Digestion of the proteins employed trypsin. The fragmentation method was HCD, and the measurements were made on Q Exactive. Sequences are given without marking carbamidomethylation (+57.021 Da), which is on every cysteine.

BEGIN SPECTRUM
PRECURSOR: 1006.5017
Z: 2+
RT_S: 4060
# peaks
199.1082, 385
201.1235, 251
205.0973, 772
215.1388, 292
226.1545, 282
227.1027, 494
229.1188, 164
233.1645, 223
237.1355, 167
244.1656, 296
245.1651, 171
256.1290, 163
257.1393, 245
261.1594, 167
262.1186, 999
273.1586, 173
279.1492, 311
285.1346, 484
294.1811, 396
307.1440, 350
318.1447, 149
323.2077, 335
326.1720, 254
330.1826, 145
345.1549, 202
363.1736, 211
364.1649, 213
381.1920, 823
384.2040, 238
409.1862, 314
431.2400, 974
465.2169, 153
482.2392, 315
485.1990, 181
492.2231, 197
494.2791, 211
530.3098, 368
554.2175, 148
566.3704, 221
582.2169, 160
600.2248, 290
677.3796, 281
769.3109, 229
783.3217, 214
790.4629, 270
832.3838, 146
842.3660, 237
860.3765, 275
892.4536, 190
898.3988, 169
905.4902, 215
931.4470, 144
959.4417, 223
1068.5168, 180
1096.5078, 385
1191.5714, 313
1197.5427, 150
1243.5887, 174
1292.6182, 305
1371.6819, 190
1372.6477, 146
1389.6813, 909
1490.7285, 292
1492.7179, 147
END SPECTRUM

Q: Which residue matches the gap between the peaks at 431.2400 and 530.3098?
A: The match is valine (V): gap 99.0698, residue mass 99.0684.

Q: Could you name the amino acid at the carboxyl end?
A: Lysine, written K.

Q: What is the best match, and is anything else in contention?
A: GFGFITPQSGDDLFVHFK
Certainty: 99%

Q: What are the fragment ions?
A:
b2: 205.0973
b3: 262.1186
y2: 294.1811
a4: 381.1920
internal-FVH: 384.2040
b4: 409.1862
y3: 431.2400
internal-PQSGD: 485.1990
y4: 530.3098
internal-PQSGDD: 600.2248
y5: 677.3796
y6: 790.4629
y7: 905.4902
y11: 1292.6182
y12-H2O: 1371.6819
y12-NH3: 1372.6477
y12: 1389.6813
y13: 1490.7285

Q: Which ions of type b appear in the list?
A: b2, b3 and b4.